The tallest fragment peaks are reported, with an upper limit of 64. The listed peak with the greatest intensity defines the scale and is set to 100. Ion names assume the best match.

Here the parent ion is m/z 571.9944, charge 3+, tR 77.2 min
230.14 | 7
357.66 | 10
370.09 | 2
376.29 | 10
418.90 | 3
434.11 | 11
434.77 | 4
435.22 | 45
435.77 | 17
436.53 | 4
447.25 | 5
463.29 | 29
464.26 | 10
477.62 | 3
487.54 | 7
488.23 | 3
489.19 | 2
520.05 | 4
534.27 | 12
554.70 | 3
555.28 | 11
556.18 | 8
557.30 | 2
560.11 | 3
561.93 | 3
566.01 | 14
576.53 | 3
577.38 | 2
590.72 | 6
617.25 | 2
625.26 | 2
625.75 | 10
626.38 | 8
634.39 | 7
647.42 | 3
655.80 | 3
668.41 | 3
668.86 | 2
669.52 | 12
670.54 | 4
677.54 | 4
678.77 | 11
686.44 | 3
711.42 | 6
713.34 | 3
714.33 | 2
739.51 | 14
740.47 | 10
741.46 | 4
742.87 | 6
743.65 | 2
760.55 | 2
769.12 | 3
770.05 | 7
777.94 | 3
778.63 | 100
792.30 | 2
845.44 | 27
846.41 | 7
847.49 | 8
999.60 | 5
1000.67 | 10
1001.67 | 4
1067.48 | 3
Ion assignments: y1 +K(+229.16) = 376.29; y2 +A = 447.25; y3 +S = 534.27; y4 +I = 647.42; y5 +I = 760.55; y6 +S = 847.49; y10^2+ = 677.54; b3 +(+229.16)-MQQ = 617.25; b5^2+ +LD(+21.98) = 434.11; b7 +SI = 1067.48; b9^2+ +IS = 634.39; b4-NH3 = 713.34; b9-H2O^2+ or b9-NH3^2+ = 625.75; parent-H2O^3+ = 566.01
Best candidate: (+229.16)-MQQLDSIISAK(+229.16) and a sodium ion in place of a proton (+21.982 Da), position not fixed by the fragments [about even, 40%]; or another sequence or form [about even, 60%]
Measured neutral mass: 1712.961 Da

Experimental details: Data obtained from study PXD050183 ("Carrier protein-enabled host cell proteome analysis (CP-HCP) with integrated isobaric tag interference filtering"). In terms of species, the sample is from Escherichia coli. Experimental condition: strain: DH5-alpha; material: cell lysate digest; medium: LB broth. The digestion used trypsin. Mass spectrometer: Orbitrap Fusion. Fragmentation method: CID. Expect fragment mass errors of up to 0.5 m/z.